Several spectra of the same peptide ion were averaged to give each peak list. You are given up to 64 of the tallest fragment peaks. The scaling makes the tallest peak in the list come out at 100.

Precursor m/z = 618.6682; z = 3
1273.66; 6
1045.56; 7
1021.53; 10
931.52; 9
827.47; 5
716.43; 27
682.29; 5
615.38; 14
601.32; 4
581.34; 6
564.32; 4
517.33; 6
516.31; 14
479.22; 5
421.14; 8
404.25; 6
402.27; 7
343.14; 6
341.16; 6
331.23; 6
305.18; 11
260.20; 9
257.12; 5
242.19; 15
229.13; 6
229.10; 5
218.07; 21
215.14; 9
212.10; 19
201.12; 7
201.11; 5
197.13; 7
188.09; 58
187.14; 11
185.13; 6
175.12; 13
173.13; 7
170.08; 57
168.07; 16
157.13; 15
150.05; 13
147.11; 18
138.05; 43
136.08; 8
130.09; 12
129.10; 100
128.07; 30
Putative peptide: IKPNQPMNSQTVNAALK (0.99)
Modifications: none; Formula: C79H136N24O25S; Matched intensity: 41%; Backbone bonds with an ion: 11 of 16
Fragment assignments:
- 147.11: y1
- 260.20: y2
- 331.23: y3
- 402.27: y4
- 516.31: y5
- 615.38: y6
- 716.43: y7
- 931.52: y9
- 1045.56: y10
- 1273.66: y12
- 242.19: b2
- 581.34: b5
- 129.10: y1-H2O
- 130.09: y1-NH3
- 827.47: y8-NH3
- 564.32: b5-NH3
- 257.12: internal NAA
- 343.14: internal PMN
- 682.29: internal PNQPMN
- 517.33: y5 iso1

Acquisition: organism=Escherichia coli. The experiment used HCD for fragmentation.